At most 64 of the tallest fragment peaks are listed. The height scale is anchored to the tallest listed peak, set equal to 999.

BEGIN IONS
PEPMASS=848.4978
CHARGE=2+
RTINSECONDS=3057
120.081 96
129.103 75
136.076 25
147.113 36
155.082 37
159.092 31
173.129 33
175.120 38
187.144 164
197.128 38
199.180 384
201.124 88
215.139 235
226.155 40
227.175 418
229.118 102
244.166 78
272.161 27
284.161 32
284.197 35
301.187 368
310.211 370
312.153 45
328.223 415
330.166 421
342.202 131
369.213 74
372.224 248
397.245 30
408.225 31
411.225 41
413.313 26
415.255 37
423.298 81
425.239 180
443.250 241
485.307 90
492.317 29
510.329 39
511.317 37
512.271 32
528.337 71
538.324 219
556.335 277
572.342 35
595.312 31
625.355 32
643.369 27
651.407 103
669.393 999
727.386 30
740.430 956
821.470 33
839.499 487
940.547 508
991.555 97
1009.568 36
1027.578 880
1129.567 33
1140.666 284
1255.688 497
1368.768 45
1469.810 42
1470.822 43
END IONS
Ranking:
* LLTLDLSTVAPSLAGPK (99%)
Mods: none | Theoretical neutral mass: 1694.9818 Da | Mass error: -0.5 ppm | Measured neutral mass: 1694.981 Da
Identified fragments:
- y1+, 147.113
- y2+, 244.166
- y3+, 301.187
- y4+, 372.224
- y5+, 485.307
- y6+, 572.342
- y7+, 669.393
- y8+, 740.430
- y9+, 839.499
- y10+, 940.547
- y11+, 1027.578
- y12+, 1140.666
- y13+, 1255.688
- y14+, 1368.768
- y15+, 1469.810
- b2+, 227.175
- b3+, 328.223
- b5+, 556.335
- y1-H2O+, 129.103
- y2-H2O+, 226.155
- y3-NH3+, 284.161
- y11-H2O+, 1009.568
- b3-H2O+, 310.211
- b4-H2O+, 423.298
- b5-H2O+, 538.324
- b6-H2O+, 651.407
- a2+, 199.180
- a5+, 528.337
- int GP, 155.082
- int LS-CO, 173.129
- int LT-CO, 187.144
- int LT-H2O, 197.128
- int LS, 201.124
- int LT, 215.139
- int LD, 229.118
- int TVA, 272.161
- int TLD-H2O, 312.153
- int TLD, 330.166
- int LDL, 342.202
- int TVAP, 369.213
- int LTLD, 443.250
- y15+ iso1, 1470.822

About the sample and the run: The digest was prepared with trypsin. Tandem mass spectra were obtained on Q Exactive.